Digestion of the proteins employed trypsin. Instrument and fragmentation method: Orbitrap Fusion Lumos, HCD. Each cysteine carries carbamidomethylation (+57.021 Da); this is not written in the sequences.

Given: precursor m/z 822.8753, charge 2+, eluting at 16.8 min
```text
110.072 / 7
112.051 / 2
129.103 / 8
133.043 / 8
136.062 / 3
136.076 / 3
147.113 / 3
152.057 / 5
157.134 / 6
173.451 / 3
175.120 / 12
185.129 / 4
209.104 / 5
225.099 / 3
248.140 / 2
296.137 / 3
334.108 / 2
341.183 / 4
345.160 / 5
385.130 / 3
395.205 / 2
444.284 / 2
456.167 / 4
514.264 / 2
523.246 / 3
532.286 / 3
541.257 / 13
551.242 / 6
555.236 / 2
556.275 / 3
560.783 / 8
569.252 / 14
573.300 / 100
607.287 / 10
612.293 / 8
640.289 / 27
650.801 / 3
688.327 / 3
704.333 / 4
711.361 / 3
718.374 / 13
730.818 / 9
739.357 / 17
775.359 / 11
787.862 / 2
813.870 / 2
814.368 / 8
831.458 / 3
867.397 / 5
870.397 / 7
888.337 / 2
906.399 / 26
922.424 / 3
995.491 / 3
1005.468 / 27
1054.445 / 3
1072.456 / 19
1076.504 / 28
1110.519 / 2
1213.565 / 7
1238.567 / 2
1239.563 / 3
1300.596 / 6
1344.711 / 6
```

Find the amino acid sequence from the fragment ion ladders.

Taking the precursor at m/z 822.8753 with its charge of 2+, we get a neutral mass of 1643.736 Da.

y series, C-terminal residue first, counted from water plus a proton (19.018):
y1 175.120: +156.102 = R
y? 573.300: +398.180 = residues not identified by this step
y? 688.327: +115.027 = D
y? 775.359: +87.032 = S
y? 906.399: +131.040 = M
y? 1005.468: +99.069 = V
y? 1076.504: +71.036 = A
y? 1213.565: +137.061 = H
y? 1300.596: +87.031 = S
Subtract the last y ion from the whole peptide (MH+): 344.15 = residues not identified by this step

b series, N-terminal end first, starting from the mass of a proton (1.007):
b2 185.129: +184.122 = a gap consistent with A + L/I
b3 345.160: +160.031 = C(+57.02)
b5 569.252: +224.092 = a gap consistent with H + S
b6 640.289: +71.037 = A
b7 739.357: +99.068 = V
b8 870.397: +131.040 = M
b10 1072.456: +202.059 = a gap consistent with A + M, or D + S

Sequence with mass gaps: (184.122 Da)CSHAVMSD(398.180 Da)R.

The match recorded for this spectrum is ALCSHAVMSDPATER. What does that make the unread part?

AL weighs 184.121, for the gap of 184.122.
PATE weighs 398.180, for the gap of 398.180.
The whole peptide comes to 1643.740 Da, against 1643.736 measured.

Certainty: 0.99
Peaks accounted for:
110.072 → imm. H
133.043 → imm. C(cam)
157.134 → a(2)
175.120 → y(1)
185.129 → b(2)
209.104 → internal-HA
225.099 → internal-SH
296.137 → internal-SHA
334.108 → internal-MSD
345.160 → b(3)
385.130 → internal-CSH
395.205 → internal-SHAV
456.167 → internal-CSHA
541.257 → a(5)
551.242 → b(5)-H2O
556.275 → y(5)-NH3
569.252 → b(5)
573.300 → y(5)
607.287 → y(11) 2+
612.293 → a(6)
640.289 → b(6)
650.801 → y(12) 2+
688.327 → y(6)
711.361 → a(7)
730.818 → y(13) 2+
739.357 → b(7)
775.359 → y(7)
813.870 → p-H2O 2+
814.368 → p-NH3 2+
870.397 → b(8)
906.399 → y(8)
1005.468 → y(9)
1054.445 → b(10)-H2O
1072.456 → b(10)
1076.504 → y(10)
1213.565 → y(11)
1300.596 → y(12)